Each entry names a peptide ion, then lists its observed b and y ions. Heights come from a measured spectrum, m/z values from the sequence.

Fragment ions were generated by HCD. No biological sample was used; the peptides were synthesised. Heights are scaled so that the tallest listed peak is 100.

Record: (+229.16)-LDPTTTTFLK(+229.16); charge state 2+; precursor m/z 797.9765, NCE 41
(458.281,100) (b2)
(376.276,28) (y1)
(343.254,24) (b1)
(489.360,17) (y2)
(1137.672,12) (y8)
(636.428,11) (y3)
(737.476,10) (y4)
(838.524,6) (y5)
(656.382,5) (b4)
(757.429,4) (b5)
(939.571,4) (y6)
(959.525,4) (b7)
(555.334,3) (b3)
(858.477,3) (b6)
(1040.619,2) (y7)
(1106.593,2) (b8)
(1252.699,1) (y9)

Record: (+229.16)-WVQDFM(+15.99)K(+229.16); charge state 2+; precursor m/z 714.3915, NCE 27
(758.403,100) (b4)
(416.250,76) (b1)
(670.380,63) (y3)
(515.318,45) (b2)
(913.465,28) (y5)
(1012.534,25) (y6)
(376.276,21) (y1)
(643.377,17) (b3)
(785.406,15) (y4)
(523.311,6) (y2)
(1052.507,5) (b6)

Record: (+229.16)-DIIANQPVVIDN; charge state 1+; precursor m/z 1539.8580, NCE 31
(884.504,100) (b6)
(571.365,47) (b3)
(756.445,45) (b5)
(642.402,35) (b4)
(458.281,31) (b2)
(1080.625,25) (b8)
(1179.693,23) (b9)
(345.197,19) (b1)
(656.361,13) (y6)
(1292.778,8) (b10)
(981.557,7) (b7)
(1407.804,5) (b11)
(460.240,2) (y4)
(248.088,1) (y2)
(361.172,1) (y3)
(784.420,1) (y7)

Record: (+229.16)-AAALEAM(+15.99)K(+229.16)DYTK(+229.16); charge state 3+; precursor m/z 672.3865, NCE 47
(443.282,100) (b3)
(372.244,82) (b2)
(301.207,70) (b1)
(376.276,69) (y1)
(556.366,54) (b4)
(685.408,50) (b5)
(640.387,42) (y3)
(756.445,28) (b6)
(477.323,24) (y2)
(755.414,17) (y4)
(556.839,9) (y5++)
(1639.877,3) (b11)

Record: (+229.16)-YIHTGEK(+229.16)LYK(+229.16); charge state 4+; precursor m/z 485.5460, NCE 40
(506.318,100) (b2)
(393.234,95) (b1)
(598.376,41) (y6++)
(539.339,39) (y2)
(376.276,38) (y1)
(648.900,31) (y7++)
(652.423,18) (y3)
(505.344,15) (y4++)
(322.192,14) (b3++)
(643.377,10) (b3)
(569.865,8) (y5++)
(372.716,6) (b4++)
(644.377,5) (b7++)
(401.226,4) (b5++)
(429.920,3) (b7+++)
(465.748,3) (b6++)
(717.429,3) (y8++)
(521.969,1) (b9+++)
(744.424,1) (b4)
(782.450,1) (b9++)

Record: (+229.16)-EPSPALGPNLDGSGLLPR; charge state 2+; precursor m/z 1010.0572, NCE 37
(359.213,100) (b1)
(699.415,75) (y7)
(543.298,19) (b3)
(272.172,17) (y2)
(1195.643,17) (y12)
(711.387,16) (b5)
(824.472,14) (b6)
(456.266,9) (b2)
(1138.621,9) (y11)
(881.493,8) (b7)
(814.442,6) (y8)
(1660.902,6) (y17)
(175.119,5) (y1)
(385.256,5) (y3)
(1308.727,5) (y13)
(1476.817,5) (y15)
(738.912,4) (y15++)
(1320.700,4) (b11)
(555.361,3) (y5)
(927.526,3) (y9)
(569.814,2) (y11++)
(642.393,2) (y6)
(830.954,2) (y17++)
(1092.589,2) (b9)
(1379.764,2) (y14)
(498.340,1) (y4)
(1041.569,1) (y10)
(1205.673,1) (b10)

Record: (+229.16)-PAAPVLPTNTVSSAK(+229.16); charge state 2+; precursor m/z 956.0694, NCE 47
(398.260,100) (b2)
(469.297,60) (b3)
(376.276,19) (y1)
(665.418,13) (b5)
(566.350,10) (b4)
(621.377,9) (y4)
(447.313,8) (y2)
(327.223,6) (b1)
(534.345,6) (y3)
(778.502,4) (b6)
(720.445,2) (y5)
(1133.636,1) (y9)

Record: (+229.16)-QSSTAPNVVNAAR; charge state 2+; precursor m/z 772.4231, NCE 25
(358.229,100) (b1)
(704.378,93) (b5)
(840.469,83) (y8)
(1186.617,68) (y12)
(175.119,53) (y1)
(633.341,36) (b4)
(445.261,33) (b2)
(532.293,27) (b3)
(911.506,27) (y9)
(1099.585,23) (y11)
(1012.553,22) (y10)
(1369.727,21) (b12)
(1014.542,19) (b8)
(1113.610,19) (b9)
(431.236,12) (y4)
(530.305,11) (y5)
(1227.653,9) (b10)
(317.193,7) (y3)
(246.156,6) (y2)
(743.416,5) (y7)
(629.373,4) (y6)

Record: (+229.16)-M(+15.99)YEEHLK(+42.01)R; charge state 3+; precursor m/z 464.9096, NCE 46
(458.309,100) (y3)
(175.119,59) (y1)
(345.224,52) (y2)
(298.187,41) (y4++)
(595.367,34) (y4)
(377.206,26) (b1)
(724.410,10) (y5)
(853.453,10) (y6)
(540.269,8) (b2)
(669.312,3) (b3)
(1016.516,3) (y7)
(427.230,2) (y6++)
(798.354,2) (b4)

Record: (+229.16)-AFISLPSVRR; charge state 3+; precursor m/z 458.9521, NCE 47
(448.276,100) (b2)
(301.207,66) (b1)
(175.119,55) (y1)
(561.360,28) (b3)
(648.392,13) (b4)
(307.690,10) (y5++)
(614.373,8) (y5)
(517.320,3) (y4)
(430.288,2) (y3)
(259.164,1) (y4++)
(331.220,1) (y2)
(727.457,1) (y6)
(814.489,1) (y7)

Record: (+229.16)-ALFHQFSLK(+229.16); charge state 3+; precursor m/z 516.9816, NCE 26
(413.742,100) (b5++)
(723.460,59) (y4)
(576.392,54) (y3)
(698.419,40) (b4)
(487.276,31) (b6++)
(561.360,28) (b3)
(376.276,26) (y1)
(349.713,25) (b4++)
(489.360,19) (y2)
(530.792,16) (b7++)
(851.519,9) (y5)
(426.263,7) (y5++)
(494.793,5) (y6++)
(587.335,2) (b8++)
(288.700,1) (y3++)
(826.477,1) (b5)